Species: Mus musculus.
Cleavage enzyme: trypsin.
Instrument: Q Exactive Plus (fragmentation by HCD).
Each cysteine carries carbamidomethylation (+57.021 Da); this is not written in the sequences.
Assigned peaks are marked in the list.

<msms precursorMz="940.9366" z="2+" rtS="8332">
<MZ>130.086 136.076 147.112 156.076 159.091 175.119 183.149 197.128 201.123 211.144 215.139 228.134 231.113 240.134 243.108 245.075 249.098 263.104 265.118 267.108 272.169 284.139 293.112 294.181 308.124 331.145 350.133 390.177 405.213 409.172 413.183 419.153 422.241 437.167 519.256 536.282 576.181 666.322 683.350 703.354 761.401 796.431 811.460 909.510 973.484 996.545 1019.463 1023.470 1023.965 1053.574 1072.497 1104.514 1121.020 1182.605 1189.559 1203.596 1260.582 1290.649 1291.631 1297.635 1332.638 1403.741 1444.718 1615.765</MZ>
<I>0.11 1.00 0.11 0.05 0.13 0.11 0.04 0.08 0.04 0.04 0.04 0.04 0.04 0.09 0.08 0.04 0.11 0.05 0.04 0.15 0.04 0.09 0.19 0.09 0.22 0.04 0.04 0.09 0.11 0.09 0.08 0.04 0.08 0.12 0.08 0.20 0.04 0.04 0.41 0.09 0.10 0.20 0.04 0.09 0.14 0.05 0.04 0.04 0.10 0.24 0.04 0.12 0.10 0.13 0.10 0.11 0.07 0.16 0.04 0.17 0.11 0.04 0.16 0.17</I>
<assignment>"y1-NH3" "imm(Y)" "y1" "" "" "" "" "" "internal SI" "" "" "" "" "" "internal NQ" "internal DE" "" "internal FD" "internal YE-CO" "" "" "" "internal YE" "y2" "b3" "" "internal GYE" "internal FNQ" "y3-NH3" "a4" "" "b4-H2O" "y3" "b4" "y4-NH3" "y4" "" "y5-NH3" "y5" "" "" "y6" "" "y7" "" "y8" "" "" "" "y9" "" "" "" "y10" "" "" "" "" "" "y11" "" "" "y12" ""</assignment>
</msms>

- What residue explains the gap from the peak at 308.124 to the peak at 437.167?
  Gap: 129.043 | Match: glutamate (E) | Residue mass: 129.043

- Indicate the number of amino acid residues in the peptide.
  The peptide has 16 residues.

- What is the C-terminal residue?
  Lysine, i.e. K.

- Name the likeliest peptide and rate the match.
  SGYEFDEGSIIFNQFK (0.99)

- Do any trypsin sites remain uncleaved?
  Zero missed sites.

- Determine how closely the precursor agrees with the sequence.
  The calculated m/z comes out at 940.9387, for an error of -2.2 ppm.

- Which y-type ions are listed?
  y1, y2, y3, y4, y5, y6, y7, y8, y9, y10, y11 and y12.

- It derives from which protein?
  ATP synthase F(1) complex subunit gamma, mitochondrial (Atp5f1c, Q91VR2), residues 176 to 191.